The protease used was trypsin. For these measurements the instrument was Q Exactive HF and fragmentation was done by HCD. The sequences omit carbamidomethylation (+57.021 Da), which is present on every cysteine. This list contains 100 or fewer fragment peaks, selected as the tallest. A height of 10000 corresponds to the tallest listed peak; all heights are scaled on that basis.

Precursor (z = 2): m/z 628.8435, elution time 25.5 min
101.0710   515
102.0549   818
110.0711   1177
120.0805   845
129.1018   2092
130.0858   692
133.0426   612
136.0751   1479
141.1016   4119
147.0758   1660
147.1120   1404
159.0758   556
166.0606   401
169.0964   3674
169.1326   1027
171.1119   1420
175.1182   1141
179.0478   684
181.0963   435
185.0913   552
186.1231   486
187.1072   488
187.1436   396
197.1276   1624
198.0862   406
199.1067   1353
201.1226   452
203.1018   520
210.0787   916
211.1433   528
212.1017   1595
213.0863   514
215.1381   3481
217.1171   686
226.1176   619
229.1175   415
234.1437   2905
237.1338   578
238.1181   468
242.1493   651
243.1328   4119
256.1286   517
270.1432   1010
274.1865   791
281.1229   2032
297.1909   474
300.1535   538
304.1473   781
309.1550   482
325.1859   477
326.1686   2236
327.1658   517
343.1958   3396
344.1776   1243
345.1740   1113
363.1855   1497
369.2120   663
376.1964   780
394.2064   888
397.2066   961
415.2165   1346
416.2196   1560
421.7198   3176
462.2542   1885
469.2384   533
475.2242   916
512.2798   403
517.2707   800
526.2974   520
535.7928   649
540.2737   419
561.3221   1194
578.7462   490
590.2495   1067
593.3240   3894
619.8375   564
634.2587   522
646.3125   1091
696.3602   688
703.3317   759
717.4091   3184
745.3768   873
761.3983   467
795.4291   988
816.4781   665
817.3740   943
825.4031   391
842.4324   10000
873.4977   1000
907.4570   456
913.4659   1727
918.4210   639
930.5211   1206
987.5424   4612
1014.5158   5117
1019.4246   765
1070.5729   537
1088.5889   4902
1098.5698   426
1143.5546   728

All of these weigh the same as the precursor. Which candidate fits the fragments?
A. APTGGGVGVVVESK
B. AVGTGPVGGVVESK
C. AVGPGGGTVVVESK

APTGGGVGVVVESK (A).

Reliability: high, 99%
Interpreted peaks:
147.11,y1
234.14,y2
363.19,y3
462.25,y4
561.32,y5
717.41,y7
816.48,y8
873.50,y9
930.52,y10
987.54,y11
1088.59,y12
593.32,y13^2+
169.10,b2
270.14,b3
327.17,b4
540.27,b7
696.36,b9
795.43,b10
129.10,y1-H2O
130.09,y1-NH3
217.12,y2-NH3
345.17,y3-H2O
1070.57,y12-H2O
535.79,y12-H2O^2+
309.16,b4-H2O
141.10,a2
242.15,a3
512.28,a7
619.84,parent-H2O^2+
238.12,internal PTG-H2O
256.13,internal PTG
415.22,internal VVES
469.24,internal PTGGGV
102.05,imm E